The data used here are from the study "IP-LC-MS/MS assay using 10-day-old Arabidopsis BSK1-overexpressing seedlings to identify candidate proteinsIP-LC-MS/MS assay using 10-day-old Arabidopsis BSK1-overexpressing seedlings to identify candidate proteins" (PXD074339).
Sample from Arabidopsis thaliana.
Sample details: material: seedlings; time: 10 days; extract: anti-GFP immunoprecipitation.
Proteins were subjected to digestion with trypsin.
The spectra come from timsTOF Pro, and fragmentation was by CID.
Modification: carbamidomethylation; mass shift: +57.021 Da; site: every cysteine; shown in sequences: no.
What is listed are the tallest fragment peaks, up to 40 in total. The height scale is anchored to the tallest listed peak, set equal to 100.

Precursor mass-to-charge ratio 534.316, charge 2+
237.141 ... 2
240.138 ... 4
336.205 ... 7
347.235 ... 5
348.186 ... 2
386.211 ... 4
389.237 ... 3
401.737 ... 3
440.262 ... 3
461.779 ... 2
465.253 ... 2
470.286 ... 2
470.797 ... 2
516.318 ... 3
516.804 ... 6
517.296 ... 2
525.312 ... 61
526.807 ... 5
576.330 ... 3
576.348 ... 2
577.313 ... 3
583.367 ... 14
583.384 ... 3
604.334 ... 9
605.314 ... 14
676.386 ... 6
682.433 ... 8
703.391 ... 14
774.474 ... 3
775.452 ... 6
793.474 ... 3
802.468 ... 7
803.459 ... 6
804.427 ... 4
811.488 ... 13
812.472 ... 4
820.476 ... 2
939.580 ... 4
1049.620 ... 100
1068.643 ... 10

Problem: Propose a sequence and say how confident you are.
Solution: QKEVHVVTK, 99%

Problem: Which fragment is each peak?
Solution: 347.235 is y3; 583.367 is y5; 682.433 is y6; 811.488 is y7; 939.580 is y8; 386.211 is b3; 820.476 is b7; 793.474 is y7-H2O; 461.779 is y8-NH3²⁺; 240.138 is b2-NH3; 604.334 is b5-H2O; 605.314 is b5-NH3; 802.468 is b7-H2O; 803.459 is b7-NH3; 401.737 is b7-H2O²⁺; 525.312 is prec-H2O²⁺; 237.141 is internal VH; 465.253 is internal EVHV